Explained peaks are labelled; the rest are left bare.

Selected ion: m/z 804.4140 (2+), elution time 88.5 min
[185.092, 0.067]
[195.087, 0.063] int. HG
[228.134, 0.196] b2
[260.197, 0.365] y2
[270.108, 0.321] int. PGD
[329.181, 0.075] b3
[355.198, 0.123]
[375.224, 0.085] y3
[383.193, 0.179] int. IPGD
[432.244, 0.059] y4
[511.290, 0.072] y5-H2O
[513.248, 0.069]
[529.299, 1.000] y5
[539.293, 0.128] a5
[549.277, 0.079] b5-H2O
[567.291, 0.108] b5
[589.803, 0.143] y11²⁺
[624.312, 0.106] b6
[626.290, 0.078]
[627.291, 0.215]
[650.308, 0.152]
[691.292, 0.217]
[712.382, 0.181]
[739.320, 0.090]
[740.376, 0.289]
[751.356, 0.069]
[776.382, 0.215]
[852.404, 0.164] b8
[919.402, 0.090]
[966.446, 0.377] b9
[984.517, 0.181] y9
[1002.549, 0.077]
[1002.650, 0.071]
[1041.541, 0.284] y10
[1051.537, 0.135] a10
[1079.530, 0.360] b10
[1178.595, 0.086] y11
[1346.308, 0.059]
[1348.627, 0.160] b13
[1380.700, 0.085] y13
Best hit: VQTTHGPMNIPGDLK [99%]
Elemental formula: C69H114N20O22S
Monoisotopic mass: 1606.8137 Da
Explained intensity: 70%
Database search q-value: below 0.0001
Protein match: Peroxiredoxin (CT1747, Q8KBN8)
Order not fixed by the main ion series: V1-Q2, P7-M8, L14-K15

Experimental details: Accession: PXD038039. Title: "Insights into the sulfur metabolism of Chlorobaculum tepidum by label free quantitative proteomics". The sample was sourced from Chlorobaculum tepidum TLS. Sample details: material: whole cell lysate; time: 40 hours post incubation. The protease used was trypsin. Precursors were fragmented using HCD.